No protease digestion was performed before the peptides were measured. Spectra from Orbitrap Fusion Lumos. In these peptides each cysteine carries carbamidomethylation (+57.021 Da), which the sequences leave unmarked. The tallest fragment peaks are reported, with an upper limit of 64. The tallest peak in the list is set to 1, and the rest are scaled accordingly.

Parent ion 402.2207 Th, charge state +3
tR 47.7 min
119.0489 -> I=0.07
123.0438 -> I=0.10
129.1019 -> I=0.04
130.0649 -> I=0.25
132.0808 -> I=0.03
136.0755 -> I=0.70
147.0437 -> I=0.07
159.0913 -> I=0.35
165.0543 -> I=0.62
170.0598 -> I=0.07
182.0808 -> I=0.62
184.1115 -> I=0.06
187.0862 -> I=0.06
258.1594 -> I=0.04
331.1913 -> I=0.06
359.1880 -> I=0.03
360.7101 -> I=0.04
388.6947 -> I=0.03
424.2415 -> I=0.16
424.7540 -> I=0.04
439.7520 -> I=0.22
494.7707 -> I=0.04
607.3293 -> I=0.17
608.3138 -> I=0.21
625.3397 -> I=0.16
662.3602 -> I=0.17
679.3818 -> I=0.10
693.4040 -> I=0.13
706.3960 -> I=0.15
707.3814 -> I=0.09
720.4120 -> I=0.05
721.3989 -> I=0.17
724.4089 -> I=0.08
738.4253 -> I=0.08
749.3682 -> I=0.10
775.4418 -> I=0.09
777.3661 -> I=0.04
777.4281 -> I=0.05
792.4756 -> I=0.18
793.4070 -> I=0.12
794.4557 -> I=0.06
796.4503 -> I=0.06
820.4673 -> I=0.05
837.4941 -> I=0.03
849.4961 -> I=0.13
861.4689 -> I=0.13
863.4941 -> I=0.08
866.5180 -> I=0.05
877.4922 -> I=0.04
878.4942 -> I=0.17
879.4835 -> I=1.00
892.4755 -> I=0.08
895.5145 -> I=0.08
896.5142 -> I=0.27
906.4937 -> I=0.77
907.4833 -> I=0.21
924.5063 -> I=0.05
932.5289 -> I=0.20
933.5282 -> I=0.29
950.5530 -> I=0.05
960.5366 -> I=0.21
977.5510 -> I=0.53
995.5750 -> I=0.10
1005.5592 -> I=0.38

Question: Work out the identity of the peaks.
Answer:
182.08: y1
625.34: b5
738.43: b6
924.51: b7
607.33: b5-H2O
608.31: b5-NH3
720.41: b6-H2O
721.40: b6-NH3
360.71: b6-H2O^2+
906.49: b7-H2O
907.48: b7-NH3
1005.56: b8-H2O
896.51: a7
796.45: int. PRKDLW
136.08: imm. Y
159.09: imm. W

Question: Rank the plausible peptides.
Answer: QPRKDLWVY
Est. probability: 0.99

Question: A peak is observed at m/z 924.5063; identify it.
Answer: m/z 924.5063 = b7; the first 7 residues (QPRKDLW), charge 1+.